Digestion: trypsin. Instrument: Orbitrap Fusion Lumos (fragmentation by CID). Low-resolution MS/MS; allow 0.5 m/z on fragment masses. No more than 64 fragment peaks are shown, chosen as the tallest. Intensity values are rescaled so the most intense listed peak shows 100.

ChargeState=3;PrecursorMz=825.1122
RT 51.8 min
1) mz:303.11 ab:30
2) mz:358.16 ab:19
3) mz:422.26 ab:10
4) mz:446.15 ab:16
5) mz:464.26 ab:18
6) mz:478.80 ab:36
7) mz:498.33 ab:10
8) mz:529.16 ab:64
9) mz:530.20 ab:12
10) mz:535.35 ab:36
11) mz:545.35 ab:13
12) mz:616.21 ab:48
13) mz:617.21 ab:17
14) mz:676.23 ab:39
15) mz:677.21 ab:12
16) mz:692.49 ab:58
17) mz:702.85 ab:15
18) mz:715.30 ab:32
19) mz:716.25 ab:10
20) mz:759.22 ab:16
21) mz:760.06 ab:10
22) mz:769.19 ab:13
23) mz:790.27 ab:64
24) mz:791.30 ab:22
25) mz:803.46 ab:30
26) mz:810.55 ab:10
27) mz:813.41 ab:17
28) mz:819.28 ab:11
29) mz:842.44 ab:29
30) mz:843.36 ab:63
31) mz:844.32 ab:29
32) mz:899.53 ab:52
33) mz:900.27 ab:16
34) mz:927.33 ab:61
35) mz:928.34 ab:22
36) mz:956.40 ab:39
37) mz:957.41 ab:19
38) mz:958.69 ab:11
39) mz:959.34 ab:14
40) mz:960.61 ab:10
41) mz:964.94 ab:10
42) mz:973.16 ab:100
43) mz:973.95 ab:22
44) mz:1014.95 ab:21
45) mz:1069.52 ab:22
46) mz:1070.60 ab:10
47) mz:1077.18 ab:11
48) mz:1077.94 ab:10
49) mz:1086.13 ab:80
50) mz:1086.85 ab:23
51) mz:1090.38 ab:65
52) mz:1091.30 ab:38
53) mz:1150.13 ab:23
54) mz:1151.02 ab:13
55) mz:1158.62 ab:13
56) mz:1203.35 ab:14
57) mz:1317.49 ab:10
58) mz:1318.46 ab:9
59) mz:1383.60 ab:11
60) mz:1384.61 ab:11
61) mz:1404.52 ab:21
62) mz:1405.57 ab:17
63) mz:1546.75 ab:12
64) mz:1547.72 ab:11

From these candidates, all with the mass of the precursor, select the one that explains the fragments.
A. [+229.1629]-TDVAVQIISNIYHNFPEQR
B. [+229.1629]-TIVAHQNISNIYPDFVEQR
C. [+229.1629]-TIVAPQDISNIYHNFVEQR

Candidate A, [+229.1629]-TDVAVQIISNIYHNFPEQR.

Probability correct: 0.99
Ions assigned:
973.16 b15^2
1086.13 b17^2
1090.38 y8
790.27 y6
529.16 y4
843.36 b6
927.33 y7
692.49 b11^2
899.53 b14^2
616.21 b4
676.23 y5
956.40 b7
1091.30 y8 M+1
478.80 b7^2
535.35 b8^2
715.30 b5
303.11 y2
842.44 b13^2
844.32 b6 M+1
1150.13 b18^2
791.30 y6 M+1
1069.52 b8
928.34 y7 M+1
1404.52 y11
1014.95 y17^2
957.41 b7 M+1
464.26 y7^2
617.21 b4 M+1
1405.57 y11 M+1
759.22 y12^2
446.15 b2
702.85 y11^2
1203.35 y9
545.35 b3
677.21 y5 M+1
530.20 y4 M+1
1546.75 b12
1384.61 b11 M+1
1383.60 b11
1077.18 b17-18^2
1547.72 b12 M+1
819.28 prec-18^3
716.25 b5 M+1
422.26 b6^2
1070.60 b8 M+1
964.94 y16^2
1317.49 y10
1318.46 y10 M+1